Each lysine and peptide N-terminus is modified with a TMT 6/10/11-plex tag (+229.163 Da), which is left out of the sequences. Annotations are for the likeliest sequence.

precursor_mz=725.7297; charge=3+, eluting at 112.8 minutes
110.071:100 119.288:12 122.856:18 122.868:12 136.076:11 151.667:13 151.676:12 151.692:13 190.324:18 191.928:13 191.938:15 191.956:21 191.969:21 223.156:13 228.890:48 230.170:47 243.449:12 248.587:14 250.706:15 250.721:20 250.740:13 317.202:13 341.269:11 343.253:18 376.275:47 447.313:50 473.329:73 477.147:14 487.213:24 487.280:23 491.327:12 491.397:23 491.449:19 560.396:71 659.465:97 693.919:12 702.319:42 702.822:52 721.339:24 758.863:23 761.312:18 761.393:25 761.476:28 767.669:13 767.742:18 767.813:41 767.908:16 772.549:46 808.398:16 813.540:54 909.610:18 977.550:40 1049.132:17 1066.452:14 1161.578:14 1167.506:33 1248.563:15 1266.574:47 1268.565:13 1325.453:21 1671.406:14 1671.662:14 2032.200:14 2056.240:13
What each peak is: imm. H = 110.071 | y4+ = 659.465 | y3+ = 560.396 | b11++ iso1 = 702.822 | y2+ = 447.313 | intact tag = 230.170 | y1+ = 376.275 | b10+ = 1266.574 | y5+ = 772.549 | b11++ = 702.319 | b9+ = 1167.506 | b5+ = 721.339 | b12++ = 758.863 | y6+ = 909.610 | b13++ = 808.398 | b10-H2O+ = 1248.563 | b8+ = 1066.452 | b1+ = 317.202
Proposed peptides: {"SSEGMTDETVHLVLAK": 0.99}
PTMs: only the fixed ones
Precursor error: +0.6 ppm
Backbone bonds with an ion: 10 of 15
Residues whose order the peaks leave open: S2-M5, T6-E8

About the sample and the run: Biological source: Lacticaseibacillus rhamnosus. Recorded for this sample: strain: BS-Pro-8 (KCTC 15876BP); material: bacterial vesicles (extracellular vesicles and cell-derived vesicles, pooled); method: TMT 6-plex, nano-LC C18, Orbitrap Exploris 480; tmt channels: extracellular vesicles and cell-derived vesicles. Cleavage enzyme: trypsin. Precursor fragmentation: HCD.